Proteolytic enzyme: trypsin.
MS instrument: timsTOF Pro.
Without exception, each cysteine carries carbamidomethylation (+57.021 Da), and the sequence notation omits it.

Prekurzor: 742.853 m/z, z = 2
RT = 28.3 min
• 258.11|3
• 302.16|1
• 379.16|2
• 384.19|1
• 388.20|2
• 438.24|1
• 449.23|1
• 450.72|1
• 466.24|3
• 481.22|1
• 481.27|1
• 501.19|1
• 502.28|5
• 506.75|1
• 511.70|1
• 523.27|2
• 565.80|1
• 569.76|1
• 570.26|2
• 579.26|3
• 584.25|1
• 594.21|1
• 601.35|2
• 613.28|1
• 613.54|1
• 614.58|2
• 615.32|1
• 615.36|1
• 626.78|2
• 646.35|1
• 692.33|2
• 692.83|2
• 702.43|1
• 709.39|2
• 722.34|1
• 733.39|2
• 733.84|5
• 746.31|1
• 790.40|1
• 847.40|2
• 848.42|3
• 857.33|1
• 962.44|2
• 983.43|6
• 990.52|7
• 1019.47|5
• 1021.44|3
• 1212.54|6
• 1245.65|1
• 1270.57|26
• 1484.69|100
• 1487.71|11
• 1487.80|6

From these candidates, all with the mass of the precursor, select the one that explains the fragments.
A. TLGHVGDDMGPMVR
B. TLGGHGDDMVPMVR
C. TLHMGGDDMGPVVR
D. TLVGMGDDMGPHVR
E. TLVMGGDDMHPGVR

Answer: B, TLGGHGDDMVPMVR. The b and y ions that match come to 4 for A, 10 for B, 2 for C, 4 for D and 4 for E.

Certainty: very strong
Matched peaks:
388.20	y(3)-NH3
466.24	b(5)
502.28	y(4)
523.27	b(6)
569.76	y(10)-H2O++
570.26	y(10)-NH3++
601.35	y(5)
626.78	y(12)-H2O++
692.33	y(13)++
692.83	y(13)++ isotope
733.84	p-H2O++
847.40	y(7)
962.44	y(8)
983.43	b(10)
1019.47	y(9)
1270.57	y(12)
1484.69	p